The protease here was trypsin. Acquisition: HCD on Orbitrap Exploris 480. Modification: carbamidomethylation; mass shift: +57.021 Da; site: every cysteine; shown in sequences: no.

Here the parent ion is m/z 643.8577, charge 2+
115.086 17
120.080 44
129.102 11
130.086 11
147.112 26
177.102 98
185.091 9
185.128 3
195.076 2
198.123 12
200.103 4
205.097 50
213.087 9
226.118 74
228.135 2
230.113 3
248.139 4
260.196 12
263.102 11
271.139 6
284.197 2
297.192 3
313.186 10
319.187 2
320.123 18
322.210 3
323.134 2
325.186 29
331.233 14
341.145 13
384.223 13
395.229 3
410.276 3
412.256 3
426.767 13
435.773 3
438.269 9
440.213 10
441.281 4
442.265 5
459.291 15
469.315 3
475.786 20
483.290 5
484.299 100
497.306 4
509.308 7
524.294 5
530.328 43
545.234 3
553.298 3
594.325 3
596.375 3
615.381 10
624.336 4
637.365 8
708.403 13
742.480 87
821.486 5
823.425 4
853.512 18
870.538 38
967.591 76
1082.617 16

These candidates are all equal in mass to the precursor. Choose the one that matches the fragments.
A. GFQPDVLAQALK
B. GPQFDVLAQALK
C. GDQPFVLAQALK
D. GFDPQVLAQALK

Best fit: D

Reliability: 0.99
What each peak is:
120.080 → F immonium
129.102 → y1-H2O
130.086 → y1-NH3
147.112 → y1
177.102 → a2
185.091 → internal DP-CO
185.128 → internal LA
198.123 → internal PQ-CO
200.103 → internal AQ
205.097 → b2
213.087 → internal DP
226.118 → internal PQ
228.135 → internal QV
260.196 → y2
263.102 → internal FD
271.139 → internal AQA
284.197 → internal VLA
313.186 → internal LAQ
320.123 → b3
322.210 → y6²⁺
325.186 → internal PQV
331.233 → y3
341.145 → internal DPQ
384.223 → internal LAQA
412.256 → internal QVLA
435.773 → y8²⁺
438.269 → internal PQVL
440.213 → internal DPQV
441.281 → y4-H2O
442.265 → y4-NH3
459.291 → y4
475.786 → y9-NH3²⁺
484.299 → y9²⁺
509.308 → internal PQVLA
530.328 → y5
545.234 → b5
637.365 → internal PQVLAQ
742.480 → y7
853.512 → y8-NH3
870.538 → y8
967.591 → y9
1082.617 → y10